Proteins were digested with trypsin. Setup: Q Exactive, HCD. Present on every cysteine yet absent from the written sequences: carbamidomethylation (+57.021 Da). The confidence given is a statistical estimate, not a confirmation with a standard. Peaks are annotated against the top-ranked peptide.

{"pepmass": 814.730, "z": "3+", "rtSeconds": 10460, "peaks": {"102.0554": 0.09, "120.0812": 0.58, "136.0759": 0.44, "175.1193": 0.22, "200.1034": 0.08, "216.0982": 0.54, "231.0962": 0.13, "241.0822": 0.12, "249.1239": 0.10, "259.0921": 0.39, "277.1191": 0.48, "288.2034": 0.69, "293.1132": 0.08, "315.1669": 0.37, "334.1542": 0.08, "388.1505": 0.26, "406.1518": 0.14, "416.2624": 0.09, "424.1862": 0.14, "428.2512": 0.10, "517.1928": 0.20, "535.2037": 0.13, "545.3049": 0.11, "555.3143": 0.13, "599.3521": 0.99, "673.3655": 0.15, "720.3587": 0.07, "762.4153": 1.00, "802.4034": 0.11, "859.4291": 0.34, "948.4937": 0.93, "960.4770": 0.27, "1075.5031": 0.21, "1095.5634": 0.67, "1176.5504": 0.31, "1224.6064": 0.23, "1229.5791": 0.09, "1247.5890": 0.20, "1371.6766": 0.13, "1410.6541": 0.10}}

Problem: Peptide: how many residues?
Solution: 21 residues.

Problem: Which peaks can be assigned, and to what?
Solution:
y(1) +R	175.1193
y(2) +L	288.2034
y(3) +Q	416.2624
y(4) +E	545.3049
y(5) +Q	673.3655
y(6) +E	802.4034
y(7) +G	859.4291
y(8) +T	960.4770
y(9) +D	1075.5031
y(10) +T	1176.5504
y(11) +A	1247.5890
y(12) +Y	1410.6541
b(2) +TN	216.0982
b(3) +V	315.1669
b(4) +L	428.2512
b(6) +YE	720.3587
y(11)-H2O	1229.5791
immonium E	102.0554
immonium Y	136.0759

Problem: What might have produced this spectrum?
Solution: TNVLYELAQYATDTGEQEQLR
Certainty: 0.99
Lower-ranked matches: none
Likely interfering peptide: EEFEFWYPVDLR, 2+, precursor 815.38. Ions: b(2) 259.0921, b(4) 535.2037, y(5) 599.3521, y(6) 762.4153, y(7) 948.4937, y(8) 1095.5634, y(9) 1224.6064, y(10) 1371.6766